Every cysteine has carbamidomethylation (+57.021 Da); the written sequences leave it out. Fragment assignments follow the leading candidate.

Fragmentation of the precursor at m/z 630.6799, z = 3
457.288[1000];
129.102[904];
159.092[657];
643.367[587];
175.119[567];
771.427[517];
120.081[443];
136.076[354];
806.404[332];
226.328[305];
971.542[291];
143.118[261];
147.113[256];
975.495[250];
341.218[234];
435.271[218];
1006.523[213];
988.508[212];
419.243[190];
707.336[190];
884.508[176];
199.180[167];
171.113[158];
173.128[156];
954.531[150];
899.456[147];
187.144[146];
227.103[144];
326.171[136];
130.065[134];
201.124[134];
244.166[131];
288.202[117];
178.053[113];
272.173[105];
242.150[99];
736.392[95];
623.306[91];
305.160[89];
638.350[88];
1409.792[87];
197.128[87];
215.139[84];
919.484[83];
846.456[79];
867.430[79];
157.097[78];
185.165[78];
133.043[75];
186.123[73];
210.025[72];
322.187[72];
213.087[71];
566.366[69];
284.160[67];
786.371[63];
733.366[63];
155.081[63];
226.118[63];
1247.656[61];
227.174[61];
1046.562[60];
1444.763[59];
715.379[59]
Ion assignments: y1 = 175.119, y4 = 457.288, y5 = 643.367, y5++ = 322.187, y6 = 771.427, y7 = 884.508, y8 = 971.542, y12 = 1409.792, b7 = 707.336, b8 = 806.404, b9 = 919.484, b10 = 1006.523, b12 = 1247.656, b10-H2O = 988.508, internal GP = 155.081, internal LS-CO = 173.128, internal GK = 186.123, internal LS = 201.124, internal PE = 227.103, internal IQ = 242.150, internal PEV = 326.171, internal PSKPEV = 638.350, imm W = 159.092
Possible sequences:
* [-17.0265]-QGPSKPEVLSIQWPGKR - very strong, 99%
Intensity explained: 48%
Precursor neutral mass: 1889.018 Da
Order taken from the database: Q1-K5, P6-E7, P14-K16
Probably co-isolated: AGKPVICATQMLESM[+15.9949]IK, 3+, precursor 631.66. Ions: y1 = 147.113, b6 = 566.366, y5 = 623.306, y6 = 736.392, y7 = 867.430

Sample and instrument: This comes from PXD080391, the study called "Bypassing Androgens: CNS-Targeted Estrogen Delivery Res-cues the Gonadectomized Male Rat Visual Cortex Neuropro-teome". The sample material stems from Rattus norvegicus. Sample details: strain: Brown Norway; material: visual cortex. The protein sample was treated with trypsin for digestion. Instrument of acquisition: Orbitrap Exploris 480.